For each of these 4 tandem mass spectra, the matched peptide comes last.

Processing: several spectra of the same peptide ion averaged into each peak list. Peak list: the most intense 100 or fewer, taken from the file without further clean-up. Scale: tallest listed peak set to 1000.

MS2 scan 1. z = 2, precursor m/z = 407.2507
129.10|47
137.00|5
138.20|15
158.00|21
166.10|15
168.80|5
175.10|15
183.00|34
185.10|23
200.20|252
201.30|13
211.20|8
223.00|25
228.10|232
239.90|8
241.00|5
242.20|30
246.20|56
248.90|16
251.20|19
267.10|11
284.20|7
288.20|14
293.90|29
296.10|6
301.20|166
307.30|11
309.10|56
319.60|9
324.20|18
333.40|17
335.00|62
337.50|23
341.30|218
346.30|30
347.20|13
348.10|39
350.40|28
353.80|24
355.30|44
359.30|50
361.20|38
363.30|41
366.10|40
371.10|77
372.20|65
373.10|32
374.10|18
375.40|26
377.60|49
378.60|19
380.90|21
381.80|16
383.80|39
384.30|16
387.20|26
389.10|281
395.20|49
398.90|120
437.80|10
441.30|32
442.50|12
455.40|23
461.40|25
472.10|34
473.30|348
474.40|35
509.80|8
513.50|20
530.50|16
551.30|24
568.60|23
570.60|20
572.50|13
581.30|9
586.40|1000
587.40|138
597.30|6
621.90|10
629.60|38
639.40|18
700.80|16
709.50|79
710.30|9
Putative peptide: NLLNIAR
How sure: confident
Next best: n/a
Cleavages seen: 4 of 6; Residues whose order the peaks leave open: N1-L2, A6-R7
Explained peaks: 246.20 -> y2 +AR, 359.30 -> y3 +I, 473.30 -> y4 +N, 586.40 -> y5 +L, 228.10 -> b2 +NL, 341.30 -> b3 +L, 551.30 -> b5-NH3, 200.20 -> a2, 474.40 -> y4 13C, 587.40 -> y5 13C

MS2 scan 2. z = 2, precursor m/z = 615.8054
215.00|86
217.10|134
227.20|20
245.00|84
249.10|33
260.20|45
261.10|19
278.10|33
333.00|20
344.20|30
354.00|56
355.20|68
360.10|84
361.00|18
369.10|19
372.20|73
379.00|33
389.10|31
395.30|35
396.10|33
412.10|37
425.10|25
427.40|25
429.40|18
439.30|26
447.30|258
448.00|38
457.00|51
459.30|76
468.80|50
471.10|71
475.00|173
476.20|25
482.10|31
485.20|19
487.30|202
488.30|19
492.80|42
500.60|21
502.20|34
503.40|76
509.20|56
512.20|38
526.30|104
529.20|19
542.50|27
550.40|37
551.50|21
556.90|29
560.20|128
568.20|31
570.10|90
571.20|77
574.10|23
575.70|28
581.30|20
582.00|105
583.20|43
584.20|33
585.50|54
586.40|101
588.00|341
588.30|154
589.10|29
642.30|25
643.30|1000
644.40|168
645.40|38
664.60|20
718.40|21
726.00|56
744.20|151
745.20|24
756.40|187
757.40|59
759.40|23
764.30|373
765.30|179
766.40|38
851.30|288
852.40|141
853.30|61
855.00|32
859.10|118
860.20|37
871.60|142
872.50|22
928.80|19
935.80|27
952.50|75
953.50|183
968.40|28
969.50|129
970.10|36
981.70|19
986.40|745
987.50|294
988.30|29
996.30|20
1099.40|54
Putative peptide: MLDDIGVDQPK
How sure: confident
Next best: n/a
Cleavages seen: 7 of 10; Residues whose order the peaks leave open: M1-L2, Q9-K11
Explained peaks: 372.20 -> y3 +QPK, 487.30 -> y4 +D, 586.40 -> y5 +V, 643.30 -> y6 +G, 756.40 -> y7 +I, 871.60 -> y8 +D, 986.40 -> y9 +D, 245.00 -> b2 +ML, 360.10 -> b3 +D, 475.00 -> b4 +D, 588.00 -> b5 +I, 744.20 -> b7 +GV, 355.20 -> y3-NH3, 568.20 -> y5-H2O, 968.40 -> y9-H2O, 570.10 -> b5-H2O, 217.10 -> a2, 447.30 -> a4, 560.20 -> a5, 969.50 -> b9-H2O or y9-NH3, 361.00 -> b3 13C, 488.30 -> y4 13C, 644.40 -> y6 13C, 745.20 -> b7 13C, 757.40 -> y7 13C, 872.50 -> y8 13C

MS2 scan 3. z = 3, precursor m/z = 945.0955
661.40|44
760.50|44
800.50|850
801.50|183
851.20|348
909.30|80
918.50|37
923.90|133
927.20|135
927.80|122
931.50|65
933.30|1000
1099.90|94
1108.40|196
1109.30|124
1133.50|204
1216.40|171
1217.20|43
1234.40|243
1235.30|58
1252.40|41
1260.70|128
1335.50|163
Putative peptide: LSNSDTPSETTTPNNEQEQVSNQANK
How sure: fairly confident
Next best: n/a
Cleavages seen: 7 of 25; Residues whose order the peaks leave open: L1-T6, P7-E9, P13-Q17, E18-Q19, S21-K26
Explained peaks: 661.40 -> y6, 760.50 -> y7 +V, 800.50 -> y14^2+, 851.20 -> y15^2+ +T, 1108.40 -> y20^2+, 931.50 -> b9, 1133.50 -> b11 +TT, 909.30 -> b17^2+

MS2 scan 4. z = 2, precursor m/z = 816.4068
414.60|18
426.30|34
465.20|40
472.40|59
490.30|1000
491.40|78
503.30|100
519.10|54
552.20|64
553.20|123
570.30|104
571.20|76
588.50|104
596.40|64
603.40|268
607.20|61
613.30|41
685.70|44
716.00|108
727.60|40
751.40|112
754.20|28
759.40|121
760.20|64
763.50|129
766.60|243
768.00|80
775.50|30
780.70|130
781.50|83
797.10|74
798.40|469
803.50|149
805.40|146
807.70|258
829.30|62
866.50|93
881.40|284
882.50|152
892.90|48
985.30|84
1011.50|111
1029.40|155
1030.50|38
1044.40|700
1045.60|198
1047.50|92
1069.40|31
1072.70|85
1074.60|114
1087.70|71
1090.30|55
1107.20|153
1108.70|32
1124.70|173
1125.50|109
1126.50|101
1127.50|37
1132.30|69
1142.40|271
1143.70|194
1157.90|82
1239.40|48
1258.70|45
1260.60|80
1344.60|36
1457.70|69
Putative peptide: LSSSNVYDYLPAFR
How sure: confident
Next best: n/a
Cleavages seen: 8 of 13; Residues whose order the peaks leave open: L1-S3, S4-N5, P11-F13
Explained peaks: 490.30 -> y4, 603.40 -> y5 +L, 766.60 -> y6 +Y, 881.40 -> y7 +D, 1044.40 -> y8 +Y, 1143.70 -> y9 +V, 1344.60 -> y11 +SN, 588.50 -> b6, 751.40 -> b7 +Y, 866.50 -> b8 +D, 1029.40 -> b9 +Y, 1142.40 -> b10 +L, 1457.70 -> b13 +PAF, 570.30 -> b6-H2O, 1011.50 -> b9-H2O, 807.70 -> precursor-H2O^2+, 491.40 -> y4 13C, 882.50 -> y7 13C, 1030.50 -> b9 13C, 1045.60 -> y8 13C

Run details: The sample comes from Schizosaccharomyces pombe. Fragmentation method: CID. Fragments were measured at unit resolution, so match them within 0.5 m/z.